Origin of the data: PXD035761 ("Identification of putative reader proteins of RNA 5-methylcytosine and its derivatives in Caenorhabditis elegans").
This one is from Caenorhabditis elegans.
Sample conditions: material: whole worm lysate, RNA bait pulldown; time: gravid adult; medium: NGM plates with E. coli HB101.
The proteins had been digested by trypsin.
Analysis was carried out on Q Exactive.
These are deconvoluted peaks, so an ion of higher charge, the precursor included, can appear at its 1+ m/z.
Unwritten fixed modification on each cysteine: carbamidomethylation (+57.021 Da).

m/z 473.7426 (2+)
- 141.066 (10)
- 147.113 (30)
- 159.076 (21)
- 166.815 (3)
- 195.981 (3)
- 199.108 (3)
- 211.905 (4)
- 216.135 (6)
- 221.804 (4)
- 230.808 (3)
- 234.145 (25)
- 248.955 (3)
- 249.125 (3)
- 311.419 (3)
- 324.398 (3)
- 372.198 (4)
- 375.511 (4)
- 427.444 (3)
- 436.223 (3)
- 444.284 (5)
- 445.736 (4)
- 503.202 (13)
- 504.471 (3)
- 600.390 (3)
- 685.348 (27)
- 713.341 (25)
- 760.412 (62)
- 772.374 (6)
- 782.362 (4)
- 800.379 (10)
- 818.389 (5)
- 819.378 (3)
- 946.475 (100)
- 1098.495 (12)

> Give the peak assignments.
y1 = 147.113, y2 = 234.145, y4 = 444.284, y5 = 600.390, y6 = 760.412, b4 = 503.202, b6 = 713.341, b7 = 800.379, y2-H2O = 216.135, y6-NH3++ = 372.198, y7-H2O++ = 436.223, b7-H2O = 782.362, a2 = 159.076, a6 = 685.348, a7 = 772.374, prec = 946.475

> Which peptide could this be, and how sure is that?
GECRPLSK, almost certain, 99%

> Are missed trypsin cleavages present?
None.

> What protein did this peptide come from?
Small ribosomal subunit protein uS17 (rps-11, Q20206), residues 126 to 133.